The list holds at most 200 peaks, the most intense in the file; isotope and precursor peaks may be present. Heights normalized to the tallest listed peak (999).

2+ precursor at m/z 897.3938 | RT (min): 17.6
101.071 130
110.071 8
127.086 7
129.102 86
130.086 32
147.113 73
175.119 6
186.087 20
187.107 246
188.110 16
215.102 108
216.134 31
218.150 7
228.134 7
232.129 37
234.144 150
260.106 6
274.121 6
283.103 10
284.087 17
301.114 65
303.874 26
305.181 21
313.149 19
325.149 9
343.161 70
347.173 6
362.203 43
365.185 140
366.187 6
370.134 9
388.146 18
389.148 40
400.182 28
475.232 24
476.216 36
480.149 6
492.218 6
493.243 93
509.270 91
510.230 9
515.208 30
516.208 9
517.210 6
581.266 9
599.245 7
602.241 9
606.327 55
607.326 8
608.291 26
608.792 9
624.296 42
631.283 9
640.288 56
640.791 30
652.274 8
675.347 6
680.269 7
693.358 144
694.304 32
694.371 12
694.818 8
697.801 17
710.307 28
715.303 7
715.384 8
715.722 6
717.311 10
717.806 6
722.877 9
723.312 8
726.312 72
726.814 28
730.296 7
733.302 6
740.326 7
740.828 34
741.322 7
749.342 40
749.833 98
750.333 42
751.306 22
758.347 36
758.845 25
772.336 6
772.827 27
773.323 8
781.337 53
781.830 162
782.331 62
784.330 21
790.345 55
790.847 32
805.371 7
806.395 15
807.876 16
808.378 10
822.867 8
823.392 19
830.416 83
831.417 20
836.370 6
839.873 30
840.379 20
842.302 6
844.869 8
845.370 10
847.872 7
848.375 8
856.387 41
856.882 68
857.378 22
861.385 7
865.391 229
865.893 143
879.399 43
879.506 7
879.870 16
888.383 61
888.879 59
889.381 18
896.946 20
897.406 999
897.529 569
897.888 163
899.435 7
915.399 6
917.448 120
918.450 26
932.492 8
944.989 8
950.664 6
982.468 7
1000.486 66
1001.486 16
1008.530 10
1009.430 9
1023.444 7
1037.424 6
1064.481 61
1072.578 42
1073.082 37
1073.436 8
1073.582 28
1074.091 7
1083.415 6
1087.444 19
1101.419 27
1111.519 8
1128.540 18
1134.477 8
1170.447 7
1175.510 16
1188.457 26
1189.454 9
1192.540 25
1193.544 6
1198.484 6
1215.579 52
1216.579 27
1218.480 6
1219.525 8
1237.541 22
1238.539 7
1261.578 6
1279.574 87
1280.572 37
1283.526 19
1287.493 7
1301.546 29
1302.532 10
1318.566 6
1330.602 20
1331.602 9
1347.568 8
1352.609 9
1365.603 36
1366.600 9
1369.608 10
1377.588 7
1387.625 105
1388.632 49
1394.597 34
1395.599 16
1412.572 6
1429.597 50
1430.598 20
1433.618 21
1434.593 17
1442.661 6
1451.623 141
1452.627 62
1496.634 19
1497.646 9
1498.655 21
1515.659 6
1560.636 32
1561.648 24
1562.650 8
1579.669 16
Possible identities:
1) DVQGDSQM(+15.99)SHSLQMSK, secure, 99%
PTMs: oxidation on M8
Calculated mass: 1792.7720 Da
Precursor error: +0.6 ppm
Bonds covered: 15 of 15
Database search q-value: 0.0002
Neutral mass: 1792.773 Da
Order taken from the database: none
Ions assigned: Q immonium (101.071); H immonium (110.071); y1-18 (129.102); y1-17 (130.086); y1 (147.113); int(QG) (186.087); a2 (187.107); a2+i (188.110); b2 (215.102); y2-18 (216.134); int(VQ) (228.134); y2 (234.144); int(QM) (260.106); int(QGD) (301.114); b3-18 (325.149); b3 (343.161); y3-18 (347.173); y3 (365.185); y3+i (366.187); int(QGDS) (388.146); b4 (400.182); y4-18 (475.232); y4-17 (476.216); y4 (493.243); b5 (515.208); b5+i (516.208); b5+2i (517.210); b6 (602.241); y5 (606.327); y5+i (607.326); y11-64^2 (608.291); y11-64^2+i (608.792); y11-18^2 (631.283); y11^2 (640.288); y11^2+i (640.791); y6-18 (675.347); y6 (693.358); y12^2 (697.801); b13^2 (715.303); y13-18^2 (717.311); y13^2 (726.312); y13^2+i (726.814); b7 (730.296); y14-64^2 (758.347); y14-64^2+i (758.845); y14-18^2 (781.337); y14-17^2 (781.830); y14-17^2+i (782.331); y14^2 (790.345); y14^2+i (790.847); y15-64^2 (807.876); y15-64^2+i (808.378); y7 (830.416); y7+i (831.417); y15^2 (839.873); y15^2+i (840.379); precursor-64^2 (865.391); precursor-64^2+i (865.893); precursor-18^2 (888.383); precursor-18^2+i (888.879); precursor-18^2+2i (889.381); y8-18 (899.435); y8 (917.448); y8+i (918.450); y9-64 (1000.486); y9-64+i (1001.486); b10-64 (1037.424); y9 (1064.481); b10-18 (1083.415); b10 (1101.419); y10-64 (1128.540); b11-18 (1170.447); y10-17 (1175.510); b11 (1188.457); b11+i (1189.454); y10 (1192.540); y10+i (1193.544); y11-64 (1215.579); y11-64+i (1216.579); b12-64 (1237.541); b12-64+i (1238.539); y11 (1279.574); y11+i (1280.572); b12-18 (1283.526); b12 (1301.546); y12-64 (1330.602); y12-64+i (1331.602); b13-64 (1365.603); b13-64+i (1366.600); y13-64 (1387.625); y13-64+i (1388.632); y12 (1394.597); y12+i (1395.599); b13-17 (1412.572); b13 (1429.597); b13+i (1430.598); y13-18 (1433.618); y13-17 (1434.593); y13 (1451.623); y13+i (1452.627); b14-64 (1496.634); b14-64+i (1497.646); b14 (1560.636); b14+i (1561.648); b14+2i (1562.650); y14 (1579.669)

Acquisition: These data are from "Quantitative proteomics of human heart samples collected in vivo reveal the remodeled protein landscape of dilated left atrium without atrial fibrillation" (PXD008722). The sample originates from Homo sapiens. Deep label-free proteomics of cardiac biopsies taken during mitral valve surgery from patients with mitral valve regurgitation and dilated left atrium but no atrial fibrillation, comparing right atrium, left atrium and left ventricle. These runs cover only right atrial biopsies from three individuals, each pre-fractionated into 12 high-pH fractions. Conditions of this sample: material: right atrium biopsy; clinical group: mitral valve regurgitation; fraction: 3. For digestion, trypsin was used. MS instrument: Q Exactive | fragmentation: HCD.